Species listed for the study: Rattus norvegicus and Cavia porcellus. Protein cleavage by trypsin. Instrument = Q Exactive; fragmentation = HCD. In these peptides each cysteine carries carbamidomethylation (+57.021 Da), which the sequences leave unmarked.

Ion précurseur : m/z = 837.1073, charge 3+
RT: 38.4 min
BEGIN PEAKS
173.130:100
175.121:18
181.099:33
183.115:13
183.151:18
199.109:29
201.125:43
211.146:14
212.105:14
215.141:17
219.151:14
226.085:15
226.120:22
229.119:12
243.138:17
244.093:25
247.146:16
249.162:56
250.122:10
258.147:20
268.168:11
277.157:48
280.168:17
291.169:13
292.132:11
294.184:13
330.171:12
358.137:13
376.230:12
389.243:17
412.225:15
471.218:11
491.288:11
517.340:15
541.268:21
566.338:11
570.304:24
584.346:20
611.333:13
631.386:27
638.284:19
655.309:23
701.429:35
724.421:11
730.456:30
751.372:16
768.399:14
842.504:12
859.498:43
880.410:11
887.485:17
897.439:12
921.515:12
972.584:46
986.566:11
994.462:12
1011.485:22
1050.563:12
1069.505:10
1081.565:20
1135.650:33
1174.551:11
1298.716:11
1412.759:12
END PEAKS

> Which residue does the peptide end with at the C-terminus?
Residue: lysine (K).

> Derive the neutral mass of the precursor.
From (m/z − 1.00728) × 3 we get 2508.300 Da.

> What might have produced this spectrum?
SIPTVNENLENYYLEVNKLEK (confidence 99%)

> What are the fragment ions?
| m/z | ion |
|---|---|
| 173.130 | a2 |
| 183.115 | b2-H2O |
| 201.125 | b2 |
| 258.147 | y2-H2O |
| 280.168 | b3-H2O |
| 358.137 | int NEN |
| 389.243 | y3 |
| 412.225 | int PTVN |
| 517.340 | y4 |
| 541.268 | int PTVNE |
| 631.386 | y5 |
| 655.309 | int PTVNEN |
| 730.456 | y6 |
| 859.498 | y7 |
| 972.584 | y8 |
| 1135.650 | y9 |
| 1298.716 | y10 |
| 1412.759 | y11 |